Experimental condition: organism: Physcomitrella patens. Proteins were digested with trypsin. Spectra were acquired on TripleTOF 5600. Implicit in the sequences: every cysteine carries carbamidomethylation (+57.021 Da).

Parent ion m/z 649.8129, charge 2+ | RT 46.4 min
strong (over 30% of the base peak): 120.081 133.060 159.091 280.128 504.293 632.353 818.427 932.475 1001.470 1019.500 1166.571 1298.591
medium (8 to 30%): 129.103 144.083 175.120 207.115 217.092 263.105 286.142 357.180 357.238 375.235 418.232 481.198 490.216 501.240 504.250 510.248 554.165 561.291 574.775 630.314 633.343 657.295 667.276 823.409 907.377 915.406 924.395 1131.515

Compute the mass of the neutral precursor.
1297.611 Da, where the mass equals 2 times (m/z − 1.00728).

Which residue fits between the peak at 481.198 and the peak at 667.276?
The spacing comes out at 186.078. That corresponds to tryptophan (W), residue mass 186.079.

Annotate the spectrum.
{"y1": 133.060, "y2": 280.128, "y4": 481.198, "y5": 667.276, "y8": 924.395, "b3": 375.235, "b7": 818.427, "b8": 932.475, "b9": 1019.500, "b9²⁺": 510.248, "b10": 1166.571, "y2-NH3": 263.105, "b9-H2O": 1001.470, "b9-H2O²⁺": 501.240, "b10-H2O²⁺": 574.775, "immonium F": 120.081, "immonium W": 159.091}

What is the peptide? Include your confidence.
  KFVEGAWNSFN | 99%

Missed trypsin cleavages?
The number of missed sites is 1: after K1.

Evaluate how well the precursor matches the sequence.
Theoretical m/z = 649.8118, thus error = +1.6 ppm.